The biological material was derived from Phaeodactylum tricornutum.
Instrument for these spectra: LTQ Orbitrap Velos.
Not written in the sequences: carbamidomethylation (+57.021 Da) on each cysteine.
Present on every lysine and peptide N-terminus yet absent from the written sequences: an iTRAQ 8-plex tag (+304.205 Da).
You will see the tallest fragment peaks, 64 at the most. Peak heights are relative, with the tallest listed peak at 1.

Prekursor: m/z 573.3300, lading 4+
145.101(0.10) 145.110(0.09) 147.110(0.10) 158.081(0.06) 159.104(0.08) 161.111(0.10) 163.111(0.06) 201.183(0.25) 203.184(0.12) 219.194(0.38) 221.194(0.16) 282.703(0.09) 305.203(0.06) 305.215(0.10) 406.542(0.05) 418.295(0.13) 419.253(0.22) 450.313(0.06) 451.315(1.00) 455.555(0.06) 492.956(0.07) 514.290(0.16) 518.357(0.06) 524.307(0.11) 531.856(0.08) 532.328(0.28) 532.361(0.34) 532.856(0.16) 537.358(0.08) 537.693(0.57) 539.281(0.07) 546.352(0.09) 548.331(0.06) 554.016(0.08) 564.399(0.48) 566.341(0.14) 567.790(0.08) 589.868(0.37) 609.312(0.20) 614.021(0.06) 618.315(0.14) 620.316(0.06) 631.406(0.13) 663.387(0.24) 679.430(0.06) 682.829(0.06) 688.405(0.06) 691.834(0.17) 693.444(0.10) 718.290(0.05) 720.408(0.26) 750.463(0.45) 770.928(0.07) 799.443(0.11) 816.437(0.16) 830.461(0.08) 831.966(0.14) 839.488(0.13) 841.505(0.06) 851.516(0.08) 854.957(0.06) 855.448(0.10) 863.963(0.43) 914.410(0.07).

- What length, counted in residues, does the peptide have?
  It contains 12 residues.

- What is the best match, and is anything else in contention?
  NIVKDM(ox)NTGEIK
Confidence: 99%

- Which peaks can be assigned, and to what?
  282.703 y2^2
305.215 cleaved tag
419.253 b1
451.315 y1
532.361 b4^2
532.856 b4^2+i
548.331 internal-KD
564.399 y2
589.868 b5^2
631.406 b3
663.387 b6^2
693.444 y3
720.408 b7^2
750.463 y4
770.928 b8^2
799.443 b9^2
830.461 y9^2
851.516 y5
854.957 b10-H2O^2
855.448 b10-NH3^2
863.963 b10^2

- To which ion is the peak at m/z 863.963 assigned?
  Identity of m/z 863.963: b10^2 - the first 10 residues (NIVKDMNTGE), charge 2+.

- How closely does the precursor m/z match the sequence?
  m/z (calc) = 573.3355; error = -9.7 ppm.

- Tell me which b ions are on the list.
  b1, b3, b4, b5, b6, b7, b8, b9 and b10.

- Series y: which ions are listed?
  y1, y2, y3, y4, y5 and y9.